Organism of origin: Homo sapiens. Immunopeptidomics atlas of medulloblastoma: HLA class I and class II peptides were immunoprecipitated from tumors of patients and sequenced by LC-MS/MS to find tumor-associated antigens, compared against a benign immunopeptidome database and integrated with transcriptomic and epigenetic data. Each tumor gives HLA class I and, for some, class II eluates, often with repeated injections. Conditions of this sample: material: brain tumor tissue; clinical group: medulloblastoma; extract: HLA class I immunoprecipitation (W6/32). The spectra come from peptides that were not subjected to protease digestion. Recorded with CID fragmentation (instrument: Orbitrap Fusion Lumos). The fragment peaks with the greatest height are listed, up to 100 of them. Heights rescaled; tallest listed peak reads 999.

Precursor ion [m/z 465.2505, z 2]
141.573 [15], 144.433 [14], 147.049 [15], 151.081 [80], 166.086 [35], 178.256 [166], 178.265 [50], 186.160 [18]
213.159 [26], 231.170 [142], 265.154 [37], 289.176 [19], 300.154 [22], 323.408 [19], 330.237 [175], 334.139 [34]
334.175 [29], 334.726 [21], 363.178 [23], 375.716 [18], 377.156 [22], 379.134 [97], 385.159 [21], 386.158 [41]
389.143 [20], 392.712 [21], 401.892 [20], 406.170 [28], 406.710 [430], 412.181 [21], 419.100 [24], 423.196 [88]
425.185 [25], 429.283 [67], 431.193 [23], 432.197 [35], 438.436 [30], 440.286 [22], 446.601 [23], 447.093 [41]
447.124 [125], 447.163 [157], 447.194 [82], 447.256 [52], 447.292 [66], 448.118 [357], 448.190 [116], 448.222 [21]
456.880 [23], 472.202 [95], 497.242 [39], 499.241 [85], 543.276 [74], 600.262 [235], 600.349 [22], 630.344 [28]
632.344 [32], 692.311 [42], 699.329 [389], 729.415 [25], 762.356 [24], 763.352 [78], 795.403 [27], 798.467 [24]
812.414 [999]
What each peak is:
* 231.17 = y2
* 330.24 = y3
* 630.34 = y6
* 729.42 = y7
* 300.15 = b3
* 472.20 = b5
* 600.26 = b6
* 699.33 = b7
* 812.41 = b8
* 213.16 = y2-H2O
* 440.29 = y4-H2O
Peptide: AEVGDQVLV 98%
Monoisotopic mass: 928.4866 Da
Error: -0.1 ppm
Explained intensity: 41%
Protein match: CAP-Gly domain-containing linker protein 3 (CLIP3, Q96DZ5)
Residues: 416-424
Organism: Homo sapiens